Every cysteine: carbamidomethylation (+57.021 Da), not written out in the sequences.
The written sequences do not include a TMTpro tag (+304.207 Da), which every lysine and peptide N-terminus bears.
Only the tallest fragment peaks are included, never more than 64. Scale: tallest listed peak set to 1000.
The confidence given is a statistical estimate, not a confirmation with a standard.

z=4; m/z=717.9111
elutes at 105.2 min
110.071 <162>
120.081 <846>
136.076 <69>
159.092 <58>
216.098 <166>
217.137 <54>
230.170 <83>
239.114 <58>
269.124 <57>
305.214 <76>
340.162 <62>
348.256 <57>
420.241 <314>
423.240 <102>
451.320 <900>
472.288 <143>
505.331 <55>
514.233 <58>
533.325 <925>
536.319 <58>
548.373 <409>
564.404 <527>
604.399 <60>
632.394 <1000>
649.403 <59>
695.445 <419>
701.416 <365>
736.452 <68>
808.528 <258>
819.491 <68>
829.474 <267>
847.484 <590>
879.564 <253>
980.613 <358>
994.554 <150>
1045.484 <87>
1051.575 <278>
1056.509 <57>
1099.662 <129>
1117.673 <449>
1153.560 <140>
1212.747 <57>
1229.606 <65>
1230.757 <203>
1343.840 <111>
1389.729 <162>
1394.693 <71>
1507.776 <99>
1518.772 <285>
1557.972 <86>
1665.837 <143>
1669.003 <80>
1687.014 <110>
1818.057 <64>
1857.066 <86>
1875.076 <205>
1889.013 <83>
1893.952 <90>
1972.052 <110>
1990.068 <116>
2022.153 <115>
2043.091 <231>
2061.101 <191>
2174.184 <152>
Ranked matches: {"DIVSQFGMETIILHTALMLK": "99%"}
Elemental formula: C118[13C]14H220N26[15N]4O35S2 | Mass error: +0.1 ppm | Matched intensity: 82% | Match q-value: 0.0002 | Precursor neutral mass: 2867.615 Da | Residues whose order the peaks leave open: S4-Q5, T10-I11
Marked peaks: 451.320 (y1), 564.404 (y2), 695.445 (y3), 808.528 (y4), 879.564 (y5), 980.613 (y6), 1117.673 (y7), 1230.757 (y8), 1343.840 (y9), 1557.972 (y11), 1687.014 (y12), 1818.057 (y13), 1875.076 (y14), 2022.153 (y15), 420.241 (b1), 533.325 (b2), 632.394 (b3), 847.484 (b5), 994.554 (b6), 1051.575 (b7), 1889.013 (b14), 1990.068 (b15), 2061.101 (b16), 2174.184 (b17), 1099.662 (y7-H2O), 1212.747 (y8-H2O), 1669.003 (y12-H2O), 1857.066 (y14-H2O), 701.416 (b4-H2O), 829.474 (b5-H2O), 1394.693 (b10-H2O), 1507.776 (b11-H2O), 1972.052 (b15-H2O), 2043.091 (b16-H2O), 505.331 (a2), 604.399 (a3), 819.491 (a5), 216.098 (internal SQ), 239.114 (internal HT), 110.071 (H immonium), 120.081 (F immonium), 305.214 (whole tag)

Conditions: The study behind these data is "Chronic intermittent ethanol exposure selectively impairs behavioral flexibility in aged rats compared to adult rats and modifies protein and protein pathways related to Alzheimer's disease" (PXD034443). The sample originates from Rattus norvegicus. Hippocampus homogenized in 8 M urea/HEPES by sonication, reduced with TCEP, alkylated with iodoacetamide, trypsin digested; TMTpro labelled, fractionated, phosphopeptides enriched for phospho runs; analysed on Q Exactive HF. The sample: material: hippocampus; time: young adult (8 weeks old at start); tmt mix: ethanol gavage and water gavage rats; fraction: 22. Protein cleavage by trypsin. Data acquired on Q Exactive HF.